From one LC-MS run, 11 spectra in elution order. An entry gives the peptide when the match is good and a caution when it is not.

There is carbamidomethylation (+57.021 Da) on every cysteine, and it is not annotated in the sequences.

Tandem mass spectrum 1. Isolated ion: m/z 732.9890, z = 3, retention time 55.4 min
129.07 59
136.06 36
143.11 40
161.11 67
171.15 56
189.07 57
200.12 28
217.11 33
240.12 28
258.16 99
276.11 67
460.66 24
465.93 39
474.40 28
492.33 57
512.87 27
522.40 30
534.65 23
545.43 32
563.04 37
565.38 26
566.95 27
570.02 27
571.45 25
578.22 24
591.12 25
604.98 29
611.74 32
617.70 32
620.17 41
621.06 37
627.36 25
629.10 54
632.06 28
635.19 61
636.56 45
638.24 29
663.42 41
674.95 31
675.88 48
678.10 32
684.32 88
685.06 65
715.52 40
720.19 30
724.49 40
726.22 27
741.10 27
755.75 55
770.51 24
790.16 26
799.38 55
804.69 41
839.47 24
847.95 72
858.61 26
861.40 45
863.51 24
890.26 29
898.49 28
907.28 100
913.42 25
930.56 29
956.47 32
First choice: STSESALS(ph)PTKS(ph)GPSKTDEK (prob. 0.55); alternatively STSES(ph)ALSPTKS(ph)GPSKTDEK (prob. 0.10); alternatively STSESALS(ph)PT(ph)KSGPSKTDEK (prob. 0.10); alternatively STSES(ph)ALS(ph)PTKSGPSKTDEK (prob. 0.05)
The peaks do not settle the modification site.
Observed mass: 2195.945 Da
Peak labels (best match): 129.07 [y1-H2O]; 161.11 [a2]; 189.07 [b2]; 276.11 [y2 or b3]; 492.33 [y4]; 563.04 [b6]; 620.17 [y5]; 629.10 [y11^2+ or y12-H3PO4^2+]; 678.10 [y12^2+]; 861.40 [y8]; 930.56 [y9-H3PO4]

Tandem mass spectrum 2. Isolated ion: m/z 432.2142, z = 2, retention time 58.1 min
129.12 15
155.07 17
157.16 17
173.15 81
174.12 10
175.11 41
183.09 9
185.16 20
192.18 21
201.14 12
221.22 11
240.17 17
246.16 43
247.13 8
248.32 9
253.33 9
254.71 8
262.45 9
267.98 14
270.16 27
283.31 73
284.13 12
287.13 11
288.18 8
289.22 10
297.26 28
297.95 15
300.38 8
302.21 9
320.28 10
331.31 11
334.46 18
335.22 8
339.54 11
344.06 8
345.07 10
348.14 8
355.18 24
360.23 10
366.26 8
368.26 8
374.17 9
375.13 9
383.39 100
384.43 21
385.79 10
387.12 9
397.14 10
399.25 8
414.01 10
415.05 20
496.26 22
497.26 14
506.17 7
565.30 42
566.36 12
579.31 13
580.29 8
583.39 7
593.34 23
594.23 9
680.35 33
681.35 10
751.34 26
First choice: SLS(ph)LHAR (prob. 0.85); alternatively S(ph)LSLHAR (prob. 0.10)
The peaks do not settle the modification site.
PTMs: phosphorylation on S3
Observed mass: 862.414 Da
Stretches of unproven order: S1-L2, L4-H5
Peak labels (best match): 157.16 [y1-H2O]; 173.15 [a2]; 175.11 [y1]; 183.09 [b2-H2O]; 201.14 [b2]; 246.16 [y2]; 270.16 [b3-H3PO4]; 283.31 [y5-H3PO4^2+]; 368.26 [b3]; 383.39 [p-H3PO4^2+]; 496.26 [y4]; 565.30 [y5-H3PO4]; 566.36 [y5-H3PO4 13C]

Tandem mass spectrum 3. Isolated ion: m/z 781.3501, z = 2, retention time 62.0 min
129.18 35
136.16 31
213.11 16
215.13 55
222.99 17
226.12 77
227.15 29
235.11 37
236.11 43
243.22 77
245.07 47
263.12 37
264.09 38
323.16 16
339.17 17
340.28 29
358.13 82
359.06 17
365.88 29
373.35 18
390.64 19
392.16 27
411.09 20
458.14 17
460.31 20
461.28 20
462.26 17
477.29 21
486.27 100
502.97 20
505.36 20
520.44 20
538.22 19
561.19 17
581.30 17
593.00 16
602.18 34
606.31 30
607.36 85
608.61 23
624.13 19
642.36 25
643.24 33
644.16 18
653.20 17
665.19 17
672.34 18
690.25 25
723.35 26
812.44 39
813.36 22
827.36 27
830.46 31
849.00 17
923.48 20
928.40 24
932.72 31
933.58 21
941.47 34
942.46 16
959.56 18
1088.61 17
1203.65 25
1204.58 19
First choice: LEDFETSSS(ph)PNKK (prob. 0.95)
PTMs: phosphorylation on S9
Observed mass: 1560.686 Da
Stretches of unproven order: L1-E2, P10-K13
Peak labels: 129.18 [y1-H2O]; 215.13 [a2]; 243.22 [b2]; 340.28 [b3-H2O]; 358.13 [b3]; 359.06 [b3 13C]; 477.29 [a4]; 486.27 [y4]; 505.36 [b4]; 606.31 [a5]; 642.36 [y6-H3PO4]; 653.20 [y5]; 723.35 [y6-NH3]; 827.36 [y7]; 830.46 [y8-H3PO4]; 928.40 [y8]; 959.56 [y9-H3PO4]

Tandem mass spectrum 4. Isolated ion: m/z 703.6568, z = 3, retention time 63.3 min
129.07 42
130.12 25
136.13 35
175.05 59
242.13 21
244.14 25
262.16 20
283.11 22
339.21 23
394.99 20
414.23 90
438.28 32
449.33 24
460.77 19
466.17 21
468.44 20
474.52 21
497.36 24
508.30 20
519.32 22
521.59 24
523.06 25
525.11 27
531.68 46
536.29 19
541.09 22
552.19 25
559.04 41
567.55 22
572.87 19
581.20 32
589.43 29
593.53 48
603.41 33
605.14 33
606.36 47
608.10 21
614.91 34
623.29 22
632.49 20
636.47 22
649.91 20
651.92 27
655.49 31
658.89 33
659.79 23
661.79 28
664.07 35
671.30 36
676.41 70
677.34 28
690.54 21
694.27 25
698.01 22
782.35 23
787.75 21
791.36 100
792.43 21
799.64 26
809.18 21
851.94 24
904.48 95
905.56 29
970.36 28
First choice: SRST(ph)PSSGNNHIDSLSVDR (prob. 0.60); alternatively SRS(ph)TPSSGNNHIDSLSVDR (prob. 0.20); alternatively SRSTPSS(ph)GNNHIDSLSVDR (prob. 0.05); alternatively S(ph)RSTPSSGNNHIDSLSVDR (prob. 0.05)
The peaks do not settle the modification site.
Observed mass: 2107.949 Da
Peak labels (best match): 175.05 [y1]; 244.14 [b2]; 414.23 [b4-H3PO4]; 521.59 [y9^2+]; 589.43 [y5]; 603.41 [b11^2+]; 664.07 [y12^2+]; 671.30 [p-H3PO4^3+]; 676.41 [y6]; 677.34 [y6 13C]; 791.36 [y7]; 792.43 [y7 13C]; 799.64 [y15^2+]; 851.94 [b16-H2O^2+]; 904.48 [y8]; 905.56 [y8 13C]

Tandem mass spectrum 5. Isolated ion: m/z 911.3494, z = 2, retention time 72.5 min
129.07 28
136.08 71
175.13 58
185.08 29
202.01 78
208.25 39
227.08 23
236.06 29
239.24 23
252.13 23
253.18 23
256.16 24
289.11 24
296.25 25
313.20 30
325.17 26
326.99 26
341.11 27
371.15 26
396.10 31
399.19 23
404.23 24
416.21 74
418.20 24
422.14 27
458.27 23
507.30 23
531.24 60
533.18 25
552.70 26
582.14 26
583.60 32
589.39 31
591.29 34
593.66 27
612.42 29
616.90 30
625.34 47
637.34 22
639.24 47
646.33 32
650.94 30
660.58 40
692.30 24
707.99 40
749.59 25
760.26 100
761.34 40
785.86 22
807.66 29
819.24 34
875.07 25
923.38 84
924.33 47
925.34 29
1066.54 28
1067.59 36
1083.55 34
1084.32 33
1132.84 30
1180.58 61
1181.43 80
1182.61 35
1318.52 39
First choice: NSEGSS(ph)PCYNDDQIR (prob. 0.95)
PTMs: phosphorylation on S6
Observed mass: 1820.684 Da
Stretches of unproven order: N1-S2, E3-S6, Q13-I14
Peak labels: 136.08 [imm. Y]; 175.13 [y1]; 185.08 [b2-NH3]; 202.01 [b2]; 371.15 [b4-NH3]; 399.19 [y3-NH3]; 416.21 [y3]; 531.24 [y4]; 533.18 [y8-H2O^2+]; 625.34 [y10-H3PO4^2+]; 646.33 [y5]; 760.26 [y6]; 761.34 [y6 13C]; 923.38 [y7]; 924.33 [y7 13C]; 1083.55 [y8]; 1180.58 [y9]

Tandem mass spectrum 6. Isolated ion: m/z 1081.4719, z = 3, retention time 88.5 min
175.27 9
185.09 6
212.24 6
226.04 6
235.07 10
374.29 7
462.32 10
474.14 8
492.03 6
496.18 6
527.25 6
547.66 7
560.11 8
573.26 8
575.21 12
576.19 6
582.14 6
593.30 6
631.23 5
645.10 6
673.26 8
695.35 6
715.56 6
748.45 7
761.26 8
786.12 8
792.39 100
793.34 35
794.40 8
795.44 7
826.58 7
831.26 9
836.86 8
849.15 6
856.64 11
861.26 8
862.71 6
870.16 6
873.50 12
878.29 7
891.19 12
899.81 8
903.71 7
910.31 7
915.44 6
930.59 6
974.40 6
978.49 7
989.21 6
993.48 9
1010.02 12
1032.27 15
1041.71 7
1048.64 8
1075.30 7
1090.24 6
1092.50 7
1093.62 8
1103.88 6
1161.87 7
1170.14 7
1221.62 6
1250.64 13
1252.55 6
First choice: TGS(ph)PHLPQGTM(ox)DAEQTNMGTNSVPTSSASSR (prob. 0.60); alternatively T(ph)GSPHLPQGTM(ox)DAEQTNMGTNSVPTSSASSR (prob. 0.15); alternatively T(ph)GSPHLPQGTMDAEQTNM(ox)GTNSVPTSSASSR (prob. 0.10)
The peaks do not settle the modification site.
Observed mass: 3241.394 Da
Peak labels (best match): 175.27 [y1 or y3^2+]; 462.32 [b5-H3PO4]; 560.11 [b5]; 575.21 [b6-H3PO4]; 673.26 [b6]; 748.45 [y15^2+]; 792.39 [y8]; 793.34 [y8 13C]; 873.50 [y9-H2O]; 891.19 [y9]; 978.49 [y10]; 1092.50 [y11]; 1250.64 [y13]

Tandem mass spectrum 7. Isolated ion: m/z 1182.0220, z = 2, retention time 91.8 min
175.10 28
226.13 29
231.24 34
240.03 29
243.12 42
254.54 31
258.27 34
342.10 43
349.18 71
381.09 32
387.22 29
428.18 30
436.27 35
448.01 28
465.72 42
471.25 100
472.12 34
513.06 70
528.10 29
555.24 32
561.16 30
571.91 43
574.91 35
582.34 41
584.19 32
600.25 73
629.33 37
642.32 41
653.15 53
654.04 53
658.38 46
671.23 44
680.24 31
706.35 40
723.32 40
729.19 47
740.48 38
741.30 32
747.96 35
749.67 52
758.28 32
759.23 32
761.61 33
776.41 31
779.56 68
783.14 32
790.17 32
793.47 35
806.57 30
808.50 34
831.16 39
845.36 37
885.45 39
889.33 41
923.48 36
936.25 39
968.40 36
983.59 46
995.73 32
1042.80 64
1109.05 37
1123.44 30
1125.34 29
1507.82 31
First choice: S(ph)GSQEEASPSSIQSETETVTTK (prob. 0.60); alternatively SGSQEEASPSS(ph)IQSETETVTTK (prob. 0.15); alternatively SGS(ph)QEEASPSSIQSETETVTTK (prob. 0.15)
The peaks do not settle the modification site.
Observed mass: 2362.029 Da
Peak labels (best match): 342.10 [b4-H3PO4]; 349.18 [y3]; 448.01 [y4]; 471.25 [b5-H3PO4]; 472.12 [b5-H3PO4 13C]; 600.25 [b6-H3PO4]; 671.23 [b7-H3PO4]; 680.24 [b6-H2O]; 758.28 [b8-H3PO4]; 779.56 [y7]; 995.73 [y9]; 1123.44 [y10]; 1507.82 [y14]

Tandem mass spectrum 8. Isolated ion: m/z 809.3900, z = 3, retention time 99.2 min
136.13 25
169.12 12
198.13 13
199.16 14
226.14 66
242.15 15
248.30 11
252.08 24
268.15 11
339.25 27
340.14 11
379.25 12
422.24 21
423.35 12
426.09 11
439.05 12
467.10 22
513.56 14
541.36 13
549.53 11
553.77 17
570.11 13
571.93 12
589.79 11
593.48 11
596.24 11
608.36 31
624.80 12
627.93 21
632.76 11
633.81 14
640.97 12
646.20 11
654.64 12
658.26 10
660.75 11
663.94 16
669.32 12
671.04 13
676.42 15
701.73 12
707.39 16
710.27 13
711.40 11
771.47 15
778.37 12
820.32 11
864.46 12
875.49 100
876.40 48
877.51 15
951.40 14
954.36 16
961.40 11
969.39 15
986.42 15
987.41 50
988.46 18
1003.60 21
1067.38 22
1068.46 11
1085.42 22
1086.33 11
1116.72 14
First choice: KEES(ph)DSESLPQLQPAVSVSSTK (prob. 0.70); alternatively KEESDS(ph)ESLPQLQPAVSVSSTK (prob. 0.20); alternatively KEESDSES(ph)LPQLQPAVSVSSTK (prob. 0.10)
The peaks do not settle the modification site.
Observed mass: 2425.148 Da
Peak labels (best match): 248.30 [y2]; 422.24 [y4]; 608.36 [y6]; 658.26 [b6-H3PO4]; 669.32 [b5]; 707.39 [y7]; 771.47 [y15^2+]; 778.37 [y8]; 875.49 [y9]; 876.40 [y9 13C]; 954.36 [b8-H2O]; 987.41 [b9-H3PO4]; 988.46 [b9-H3PO4 13C]; 1003.60 [y10]; 1067.38 [b9-H2O]; 1068.46 [b9-H2O 13C]; 1085.42 [b9]; 1086.33 [b9 13C]; 1116.72 [y11]

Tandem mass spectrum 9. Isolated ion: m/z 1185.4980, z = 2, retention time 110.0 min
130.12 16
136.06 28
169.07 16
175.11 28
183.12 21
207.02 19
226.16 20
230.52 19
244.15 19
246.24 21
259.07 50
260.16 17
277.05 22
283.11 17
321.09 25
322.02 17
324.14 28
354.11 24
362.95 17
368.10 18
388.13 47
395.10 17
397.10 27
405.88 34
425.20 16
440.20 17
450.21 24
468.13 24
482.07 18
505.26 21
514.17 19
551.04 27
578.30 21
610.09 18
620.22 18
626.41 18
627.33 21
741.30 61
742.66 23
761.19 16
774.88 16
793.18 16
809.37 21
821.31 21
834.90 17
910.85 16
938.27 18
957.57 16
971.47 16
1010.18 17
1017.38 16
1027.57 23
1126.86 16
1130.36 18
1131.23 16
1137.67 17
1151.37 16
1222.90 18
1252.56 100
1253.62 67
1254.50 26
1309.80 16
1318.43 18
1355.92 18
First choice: EM(ox)EYALS(ph)PTPQGNDYQQFR (prob. 0.80); alternatively EM(ox)EYALSPT(ph)PQGNDYQQFR (prob. 0.20)
The peaks do not settle the modification site.
Observed mass: 2368.981 Da
Peak labels (best match): 136.06 [imm. Y]; 175.11 [y1]; 259.07 [b2-H2O]; 277.05 [b2]; 388.13 [b3-H2O]; 450.21 [y3]; 578.30 [y4]; 741.30 [y5]; 809.37 [y13^2+]; 1017.38 [b8]; 1027.57 [y8]; 1252.56 [y10]; 1253.62 [y10 13C]

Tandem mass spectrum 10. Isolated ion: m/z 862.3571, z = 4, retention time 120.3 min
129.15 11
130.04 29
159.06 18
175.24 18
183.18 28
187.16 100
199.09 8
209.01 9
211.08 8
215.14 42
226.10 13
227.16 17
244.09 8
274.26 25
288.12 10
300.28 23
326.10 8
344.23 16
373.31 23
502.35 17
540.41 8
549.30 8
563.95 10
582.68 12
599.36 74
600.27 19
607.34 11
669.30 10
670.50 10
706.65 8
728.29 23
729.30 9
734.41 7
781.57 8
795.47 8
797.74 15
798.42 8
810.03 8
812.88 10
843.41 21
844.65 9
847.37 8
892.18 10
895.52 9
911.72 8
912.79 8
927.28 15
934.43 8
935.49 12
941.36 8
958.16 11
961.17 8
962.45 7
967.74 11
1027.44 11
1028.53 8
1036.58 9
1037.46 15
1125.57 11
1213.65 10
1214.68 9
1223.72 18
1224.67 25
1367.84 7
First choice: TLEPIPKEENAEEDDES(ph)EWS(ph)DDEPEVVR (prob. 0.99)
PTMs: phosphorylation on S17 and phosphorylation on S20
Observed mass: 3445.399 Da
Stretches of unproven order: T1-L2, P4-E9, N10-D14, D15-W19, S20-D21
Peak labels: 159.06 [imm. W]; 175.24 [y1]; 187.16 [a2]; 215.14 [b2]; 274.26 [y2]; 300.28 [y5^2+]; 344.23 [b3]; 373.31 [y3]; 502.35 [y4]; 599.36 [y5]; 600.27 [y5 13C]; 607.34 [y10-H3PO4^2+]; 728.29 [y6]; 729.30 [y6 13C]; 798.42 [b14^2+]; 843.41 [y7]; 941.36 [y8-NH3]; 1027.44 [y9-H3PO4]; 1028.53 [y9-H3PO4 13C]; 1037.46 [b9]; 1125.57 [y9]; 1213.65 [y10-H3PO4]; 1214.68 [y10-H3PO4 13C]

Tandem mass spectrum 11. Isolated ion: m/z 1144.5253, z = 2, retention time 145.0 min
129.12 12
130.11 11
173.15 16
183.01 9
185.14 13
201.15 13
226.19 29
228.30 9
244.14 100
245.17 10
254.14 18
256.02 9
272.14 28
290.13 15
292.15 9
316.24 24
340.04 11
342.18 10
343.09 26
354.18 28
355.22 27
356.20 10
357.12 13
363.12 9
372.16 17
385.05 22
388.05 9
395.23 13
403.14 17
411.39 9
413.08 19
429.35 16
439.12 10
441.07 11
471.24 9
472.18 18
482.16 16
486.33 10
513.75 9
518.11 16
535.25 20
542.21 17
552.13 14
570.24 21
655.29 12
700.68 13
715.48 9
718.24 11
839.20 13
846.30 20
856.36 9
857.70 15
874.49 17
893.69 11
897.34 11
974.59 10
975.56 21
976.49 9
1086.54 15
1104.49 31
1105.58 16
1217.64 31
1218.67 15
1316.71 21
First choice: DSSLDLNEVIEEES(ph)IYQPK (prob. 0.99)
PTMs: phosphorylation on S14
Observed mass: 2287.036 Da
Stretches of unproven order: D1-S3, L6-E8, V9-I10, E11-I15, P18-K19
Peak labels: 129.12 [y1-H2O]; 226.19 [y2-H2O]; 244.14 [y2]; 272.14 [b3-H2O]; 290.13 [b3]; 354.18 [y3-H2O]; 372.16 [y3]; 385.05 [b4-H2O]; 403.14 [b4]; 518.11 [b5]; 535.25 [y4]; 846.30 [a8 or y7-H3PO4]; 856.36 [b8-H2O]; 874.49 [b8]; 1086.54 [b10]; 1104.49 [y9-H3PO4]; 1105.58 [y9-H3PO4 13C]; 1217.64 [y10-H3PO4]; 1218.67 [y10-H3PO4 13C]; 1316.71 [y11-H3PO4]

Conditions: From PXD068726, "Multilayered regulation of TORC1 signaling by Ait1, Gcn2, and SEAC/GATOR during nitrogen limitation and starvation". The analysed material came from Saccharomyces cerevisiae. Proteins reduced/alkylated (TCEP, iodoacetamide), digested with LysC then trypsin, C18 desalted, phosphopeptides enriched with Ti(IV)-IMAC (flow-through kept for total protein); label-free LC-MS/MS on Orbitrap Fusion Lumos. Protein digestion was performed with trypsin. Data acquired on Orbitrap Fusion Lumos. Fragment m/z values are accurate only to about 0.5.